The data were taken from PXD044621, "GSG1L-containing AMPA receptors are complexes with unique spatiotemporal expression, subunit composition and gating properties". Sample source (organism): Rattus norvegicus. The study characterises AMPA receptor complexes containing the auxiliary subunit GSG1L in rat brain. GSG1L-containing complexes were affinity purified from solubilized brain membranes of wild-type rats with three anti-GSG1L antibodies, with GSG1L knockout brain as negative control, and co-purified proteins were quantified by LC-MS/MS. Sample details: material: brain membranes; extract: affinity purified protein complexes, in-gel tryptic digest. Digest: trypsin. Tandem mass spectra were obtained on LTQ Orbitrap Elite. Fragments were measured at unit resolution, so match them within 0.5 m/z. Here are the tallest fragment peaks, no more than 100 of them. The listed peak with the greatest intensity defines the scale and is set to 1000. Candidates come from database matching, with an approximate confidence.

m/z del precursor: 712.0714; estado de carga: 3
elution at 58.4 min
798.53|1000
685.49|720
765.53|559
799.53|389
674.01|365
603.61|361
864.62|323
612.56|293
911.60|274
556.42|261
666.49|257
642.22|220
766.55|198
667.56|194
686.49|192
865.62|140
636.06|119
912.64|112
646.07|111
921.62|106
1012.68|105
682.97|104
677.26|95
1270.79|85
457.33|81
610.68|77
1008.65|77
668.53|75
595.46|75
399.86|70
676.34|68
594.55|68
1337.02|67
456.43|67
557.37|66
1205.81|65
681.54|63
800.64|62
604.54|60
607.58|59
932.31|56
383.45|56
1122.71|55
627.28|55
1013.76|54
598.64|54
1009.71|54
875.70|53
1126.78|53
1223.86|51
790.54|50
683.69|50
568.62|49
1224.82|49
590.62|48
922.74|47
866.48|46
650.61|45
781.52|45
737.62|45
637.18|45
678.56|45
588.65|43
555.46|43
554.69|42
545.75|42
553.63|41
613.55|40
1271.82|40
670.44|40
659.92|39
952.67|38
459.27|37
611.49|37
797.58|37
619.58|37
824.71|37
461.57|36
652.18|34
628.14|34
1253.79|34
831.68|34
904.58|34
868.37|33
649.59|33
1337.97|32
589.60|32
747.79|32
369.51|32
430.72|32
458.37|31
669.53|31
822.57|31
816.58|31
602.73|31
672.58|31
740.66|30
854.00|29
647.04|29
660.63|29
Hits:
  DRLPLAVVGSNTIIEVN(-17.03)GKR - 65%
  none of these - 35%
Neutral mass: 2133.192 Da
Ion assignments: y7 = 798.53, y6 = 685.49, b7 = 765.53, y7 13C = 799.53, y19^3+ = 674.01, b12-18^2+ = 603.61, b8 = 864.62, b12^2+ = 612.56, y8 = 911.60, y5 = 556.42, b6 = 666.49, b7 13C = 766.55, y6 13C = 686.49, b8 13C = 865.62, y12^2+ = 636.06, y8 13C = 912.64, b9 = 921.62, y9 = 1012.68, y12 = 1270.79, y4 = 457.33, b10 = 1008.65, b5 = 595.46, y5 13C = 557.37, b11 = 1122.71, y9 13C = 1013.76, b10 13C = 1009.71, y10 = 1126.78, b9 13C = 922.74, y12 13C = 1271.82, b9-17 = 904.58, y4 13C = 458.37